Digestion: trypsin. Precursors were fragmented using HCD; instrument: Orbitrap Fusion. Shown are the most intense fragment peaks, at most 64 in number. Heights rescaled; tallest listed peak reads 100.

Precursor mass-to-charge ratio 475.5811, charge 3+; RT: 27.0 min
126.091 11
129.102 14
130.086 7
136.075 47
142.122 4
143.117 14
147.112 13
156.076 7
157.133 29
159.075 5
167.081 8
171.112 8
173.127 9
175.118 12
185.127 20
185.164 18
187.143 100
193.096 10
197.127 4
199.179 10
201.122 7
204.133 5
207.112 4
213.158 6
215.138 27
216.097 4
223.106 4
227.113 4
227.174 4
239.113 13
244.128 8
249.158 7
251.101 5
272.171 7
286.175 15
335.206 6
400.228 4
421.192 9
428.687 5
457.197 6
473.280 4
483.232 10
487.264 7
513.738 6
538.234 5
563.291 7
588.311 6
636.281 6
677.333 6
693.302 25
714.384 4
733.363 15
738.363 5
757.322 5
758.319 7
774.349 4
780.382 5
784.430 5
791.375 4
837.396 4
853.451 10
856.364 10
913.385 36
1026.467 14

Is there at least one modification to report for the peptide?
Negative.

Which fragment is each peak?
[(156.076, "y1"), (227.113, "y2"), (421.192, "y4"), (636.281, "y6"), (693.302, "y7"), (856.364, "y8"), (428.687, "y8++"), (913.385, "y9"), (457.197, "y9++"), (1026.467, "y10"), (513.738, "y10++"), (215.138, "b2"), (286.175, "b3"), (197.127, "b2-H2O"), (187.143, "a2"), (143.117, "internal IG-CO"), (157.133, "internal IA-CO"), (171.112, "internal IG"), (185.127, "internal IA"), (199.179, "internal II-CO"), (216.097, "internal SQ"), (227.174, "internal II"), (136.075, "Y immonium")]

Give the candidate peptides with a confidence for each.
TIAIIGYGSQGHAH [0.99]

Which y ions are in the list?
y1, y2, y4, y6, y7, y8, y9 and y10.

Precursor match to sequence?
Calculated m/z: 475.5809; error: +0.5 ppm.

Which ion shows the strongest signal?
The peak at m/z 187.143 is a2: the first 2 residues (TI), charge 1+, minus CO.